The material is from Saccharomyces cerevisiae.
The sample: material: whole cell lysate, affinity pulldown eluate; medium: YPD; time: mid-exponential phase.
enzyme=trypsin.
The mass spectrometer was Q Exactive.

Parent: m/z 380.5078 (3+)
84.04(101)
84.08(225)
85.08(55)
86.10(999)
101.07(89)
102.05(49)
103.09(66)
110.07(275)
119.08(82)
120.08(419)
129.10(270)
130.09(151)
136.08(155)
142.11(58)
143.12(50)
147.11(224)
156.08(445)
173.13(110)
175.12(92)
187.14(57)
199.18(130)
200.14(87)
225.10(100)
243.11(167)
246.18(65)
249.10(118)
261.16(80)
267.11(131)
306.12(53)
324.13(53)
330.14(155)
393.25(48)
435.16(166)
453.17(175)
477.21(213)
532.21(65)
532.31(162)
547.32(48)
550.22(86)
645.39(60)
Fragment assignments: [(84.04, "imm E-H2O"), (86.10, "imm L/I"), (102.05, "a1"), (110.07, "imm H"), (120.08, "imm F"), (156.08, "y1"), (225.10, "y2-H2O"), (243.11, "y2"), (249.10, "b2-H2O"), (267.11, "b2"), (306.12, "b3-H2O"), (324.13, "b3"), (330.14, "y3"), (435.16, "b4-H2O"), (453.17, "b4"), (477.21, "y4"), (532.21, "b5-H2O"), (550.22, "b5")]
Likeliest peptide: EHGEPLFSSH (prob. 0.99)
Chemical formula: C50H70N14O17; Error: -2.4 ppm; Cleavages seen: 8 of 9; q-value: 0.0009; Protein: Fructose-bisphosphate aldolase (FBA1, P14540); Protein's organism: Saccharomyces cerevisiae; Residues whose order the peaks leave open: E1-H2